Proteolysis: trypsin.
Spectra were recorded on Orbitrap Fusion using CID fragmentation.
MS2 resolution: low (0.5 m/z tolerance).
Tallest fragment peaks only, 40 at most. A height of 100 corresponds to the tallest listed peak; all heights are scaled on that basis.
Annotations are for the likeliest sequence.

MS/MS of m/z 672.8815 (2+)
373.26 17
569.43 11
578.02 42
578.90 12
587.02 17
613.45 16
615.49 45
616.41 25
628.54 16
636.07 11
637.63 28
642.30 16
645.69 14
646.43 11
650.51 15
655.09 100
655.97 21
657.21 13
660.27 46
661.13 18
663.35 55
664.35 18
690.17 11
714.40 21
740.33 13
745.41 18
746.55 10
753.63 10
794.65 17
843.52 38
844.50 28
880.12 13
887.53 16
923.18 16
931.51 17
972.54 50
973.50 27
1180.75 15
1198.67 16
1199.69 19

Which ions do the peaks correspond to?
373.26  b(4) or y(3)
578.02  y(10)-18(2+)
587.02  y(10)(2+)
615.49  y(5)
637.63  y(11)(2+)
714.40  y(6)
843.52  y(7)
972.54  y(8)
973.50  y(8) M+1
1180.75  b(11)-18
1198.67  b(11)

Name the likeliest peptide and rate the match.
ATTVEEVNQLLK
Confidence in the match: 0.99

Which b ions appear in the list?
b11.

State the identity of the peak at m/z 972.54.
The identity of the m/z 972.54 peak is y(8): the last 8 residues (EEVNQLLK), charge 1+.

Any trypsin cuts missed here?
Zero.

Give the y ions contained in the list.
y5, y6, y7, y8, y10 and y11.